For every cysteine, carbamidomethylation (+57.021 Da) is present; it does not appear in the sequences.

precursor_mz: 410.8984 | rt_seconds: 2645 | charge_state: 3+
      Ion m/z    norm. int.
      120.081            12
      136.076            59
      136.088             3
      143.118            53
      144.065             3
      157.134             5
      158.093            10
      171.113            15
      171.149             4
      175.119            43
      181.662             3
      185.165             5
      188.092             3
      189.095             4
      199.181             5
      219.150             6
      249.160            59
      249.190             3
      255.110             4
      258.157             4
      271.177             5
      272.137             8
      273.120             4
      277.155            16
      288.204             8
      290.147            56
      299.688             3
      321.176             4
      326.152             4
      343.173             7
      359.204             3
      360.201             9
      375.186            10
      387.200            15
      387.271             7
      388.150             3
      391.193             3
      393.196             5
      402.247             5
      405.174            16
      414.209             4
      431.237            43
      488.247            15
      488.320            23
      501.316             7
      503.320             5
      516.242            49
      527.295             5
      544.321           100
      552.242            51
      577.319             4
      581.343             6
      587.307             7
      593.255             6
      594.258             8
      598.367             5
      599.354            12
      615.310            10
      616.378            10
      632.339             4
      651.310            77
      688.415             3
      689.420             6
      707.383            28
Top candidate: RTEEVQTVLR (99%)
Modified residues: none
Intensity explained: 23%
Stretches of unproven order: R1-T2
Matched peaks:
516.24: b4
175.12: y1
488.32: y4
387.20: b3
488.25: a4
599.35: y5-NH3
158.09: y1-NH3
615.31: b5
616.38: y5
288.20: y2
387.27: y3
271.18: y2-NH3
598.37: y5-H2O
258.16: b2
359.20: a3
299.69: y5-H2O(2+)

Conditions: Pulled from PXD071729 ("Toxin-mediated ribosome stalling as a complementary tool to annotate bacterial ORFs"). Sample organism: Mycobacterium tuberculosis H37Rv. The digest was prepared with trypsin. The instrument used was Orbitrap Eclipse.